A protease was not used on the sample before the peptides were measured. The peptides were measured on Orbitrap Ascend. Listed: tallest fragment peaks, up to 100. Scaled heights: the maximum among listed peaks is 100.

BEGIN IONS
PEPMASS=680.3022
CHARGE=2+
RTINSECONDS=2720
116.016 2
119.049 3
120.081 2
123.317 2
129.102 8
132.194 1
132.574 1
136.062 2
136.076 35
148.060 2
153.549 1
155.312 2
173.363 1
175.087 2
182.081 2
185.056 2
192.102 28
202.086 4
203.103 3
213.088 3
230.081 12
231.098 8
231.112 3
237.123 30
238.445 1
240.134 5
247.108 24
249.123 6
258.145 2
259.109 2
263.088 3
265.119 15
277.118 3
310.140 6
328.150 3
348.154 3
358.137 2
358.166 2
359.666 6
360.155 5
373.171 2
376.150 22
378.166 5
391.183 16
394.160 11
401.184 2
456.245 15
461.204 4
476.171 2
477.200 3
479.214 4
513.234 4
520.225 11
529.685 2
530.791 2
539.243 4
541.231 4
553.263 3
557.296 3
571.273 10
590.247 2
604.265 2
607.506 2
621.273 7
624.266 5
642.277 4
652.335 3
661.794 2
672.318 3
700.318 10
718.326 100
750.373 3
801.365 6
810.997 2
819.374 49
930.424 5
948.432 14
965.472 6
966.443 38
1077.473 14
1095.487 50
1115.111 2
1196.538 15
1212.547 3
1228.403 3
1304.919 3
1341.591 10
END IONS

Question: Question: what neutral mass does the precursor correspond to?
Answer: With 1.00728 as the proton mass, (m/z − 1.00728) × 2 = 1358.590 Da.

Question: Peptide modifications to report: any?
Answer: No.

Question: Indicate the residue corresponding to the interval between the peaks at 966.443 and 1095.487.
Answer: Observed difference: 129.044. Matching residue: glutamate (E). Residue mass: 129.043.

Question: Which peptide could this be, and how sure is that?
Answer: YTEFTPTEKDE (0.99)

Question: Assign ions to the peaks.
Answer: 718.326 [y6], 1095.487 [y9], 819.374 [y7], 966.443 [y8], 136.076 [immonium Y], 237.123 [a2], 247.108 [b2-H2O], 376.150 [b3-H2O], 391.183 [y3], 265.119 [b2], 456.245 [int(PTEK)], 1196.538 [y10], 1077.473 [y9-H2O], 948.432 [y8-H2O], 520.225 [y4], 394.160 [b3], 700.318 [y6-H2O], 571.273 [int(PTEKD)], 231.098 [int(TE)], 621.273 [y5], 249.123 [int(FT)], 310.140 [int(PTE-H2O)], 359.666 [y6++], 801.365 [y7-H2O], 240.134 [int(EK-H2O)], 378.166 [int(TEF)], 624.266 [b5-H2O], 360.155 [int(TEF-H2O)], 642.277 [b5], 513.234 [a4], 539.243 [y9-H2O++], 479.214 [int(TEFT)], 541.231 [b4], 213.088 [int(TE-H2O)], 328.150 [int(PTE)], 277.118 [int(EF)], 231.112 [int(FT-H2O)], 263.088 [y2], 203.103 [int(TE-CO)], 1212.547 [b10], 373.171 [y3-H2O], 120.081 [immonium F], 148.060 [y1], 401.184 [y7-H2O++], 259.109 [int(EF-H2O)], 258.145 [int(EK)]

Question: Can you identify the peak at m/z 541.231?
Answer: The peak at m/z 541.231 is the ion b4, which here means the first 4 residues (YTEF), charge 1+.